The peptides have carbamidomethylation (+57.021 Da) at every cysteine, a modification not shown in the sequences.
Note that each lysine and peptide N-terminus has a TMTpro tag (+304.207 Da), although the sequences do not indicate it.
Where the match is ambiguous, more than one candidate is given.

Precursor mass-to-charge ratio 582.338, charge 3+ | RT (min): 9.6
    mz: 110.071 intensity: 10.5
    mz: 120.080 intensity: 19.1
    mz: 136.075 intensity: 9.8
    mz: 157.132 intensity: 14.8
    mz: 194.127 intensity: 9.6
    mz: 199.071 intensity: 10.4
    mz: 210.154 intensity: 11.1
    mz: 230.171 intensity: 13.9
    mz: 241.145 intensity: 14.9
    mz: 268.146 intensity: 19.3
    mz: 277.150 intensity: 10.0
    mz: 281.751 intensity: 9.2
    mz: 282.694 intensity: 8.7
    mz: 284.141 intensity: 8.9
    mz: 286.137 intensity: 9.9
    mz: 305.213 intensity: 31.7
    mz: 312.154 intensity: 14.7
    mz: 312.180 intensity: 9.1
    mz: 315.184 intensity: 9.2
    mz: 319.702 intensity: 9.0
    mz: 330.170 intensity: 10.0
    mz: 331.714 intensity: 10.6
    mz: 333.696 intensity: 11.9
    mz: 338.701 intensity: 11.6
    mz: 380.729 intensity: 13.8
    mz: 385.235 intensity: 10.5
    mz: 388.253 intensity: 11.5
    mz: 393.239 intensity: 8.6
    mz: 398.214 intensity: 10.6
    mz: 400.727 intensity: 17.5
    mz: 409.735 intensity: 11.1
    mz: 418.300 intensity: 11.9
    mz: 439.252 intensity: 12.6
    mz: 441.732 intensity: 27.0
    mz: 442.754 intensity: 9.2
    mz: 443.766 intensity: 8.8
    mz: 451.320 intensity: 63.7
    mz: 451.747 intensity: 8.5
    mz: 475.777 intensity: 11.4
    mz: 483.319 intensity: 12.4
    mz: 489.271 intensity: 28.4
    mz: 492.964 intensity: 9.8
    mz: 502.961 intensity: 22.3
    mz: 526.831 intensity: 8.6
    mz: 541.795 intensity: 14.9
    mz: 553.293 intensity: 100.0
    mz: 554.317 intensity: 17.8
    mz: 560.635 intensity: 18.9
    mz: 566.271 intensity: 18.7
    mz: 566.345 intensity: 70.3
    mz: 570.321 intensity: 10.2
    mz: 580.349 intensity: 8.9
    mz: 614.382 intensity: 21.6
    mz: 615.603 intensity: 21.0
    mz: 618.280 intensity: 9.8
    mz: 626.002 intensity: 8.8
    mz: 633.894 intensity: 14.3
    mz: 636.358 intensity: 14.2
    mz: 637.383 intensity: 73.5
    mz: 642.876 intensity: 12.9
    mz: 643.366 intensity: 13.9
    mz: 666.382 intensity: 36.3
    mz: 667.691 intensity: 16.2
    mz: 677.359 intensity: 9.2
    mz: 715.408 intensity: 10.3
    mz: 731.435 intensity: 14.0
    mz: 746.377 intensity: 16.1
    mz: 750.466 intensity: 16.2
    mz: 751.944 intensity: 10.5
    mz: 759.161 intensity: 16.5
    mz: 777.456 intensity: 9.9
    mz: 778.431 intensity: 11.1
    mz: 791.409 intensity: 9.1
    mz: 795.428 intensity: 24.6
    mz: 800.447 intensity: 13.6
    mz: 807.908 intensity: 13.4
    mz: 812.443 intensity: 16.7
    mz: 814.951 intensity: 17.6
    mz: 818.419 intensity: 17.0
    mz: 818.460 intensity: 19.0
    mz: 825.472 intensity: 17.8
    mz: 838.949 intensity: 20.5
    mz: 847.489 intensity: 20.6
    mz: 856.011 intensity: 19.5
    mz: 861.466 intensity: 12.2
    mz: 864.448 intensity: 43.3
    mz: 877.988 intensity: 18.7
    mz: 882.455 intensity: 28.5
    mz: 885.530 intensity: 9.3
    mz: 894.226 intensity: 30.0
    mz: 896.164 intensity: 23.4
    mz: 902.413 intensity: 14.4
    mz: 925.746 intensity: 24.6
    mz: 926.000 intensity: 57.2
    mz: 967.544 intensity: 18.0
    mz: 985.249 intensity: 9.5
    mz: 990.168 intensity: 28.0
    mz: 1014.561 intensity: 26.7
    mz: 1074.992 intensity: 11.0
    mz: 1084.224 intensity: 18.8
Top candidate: TM[+15.9949]LESLIADK - 0.99
Modifications: oxidation on M2
Molecular formula: C64[13C]14H135N13[15N]4O24S
Monoisotopic mass: 1743.9938 Da
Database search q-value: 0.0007
Order not shown by the fragments: T1-M2
Matched peaks:
305.213 → cleaved tag
451.320 → y1
553.293 → b2
566.345 → y2
637.383 → y3
666.382 → b3
750.466 → y4
795.428 → b4
818.460 → b5-CH4SO
864.448 → b5-H2O
882.455 → b5

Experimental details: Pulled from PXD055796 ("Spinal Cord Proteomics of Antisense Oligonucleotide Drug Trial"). The sample is from Homo sapiens. Urea lysis, LysC/trypsin digestion, HLB desalting, TMT labelling with a pooled internal standard per batch, high-pH reversed-phase offline fractionation, nano C18 180-min gradient, data-dependent HCD MS/MS on Orbitrap Astral. The sample: run type: fraction series; material: spinal cord tissue; extract: high-pH reversed-phase peptide fraction; fraction: 06. Enzyme: trypsin. Note that the data were acquired on Orbitrap Astral with HCD fragmentation.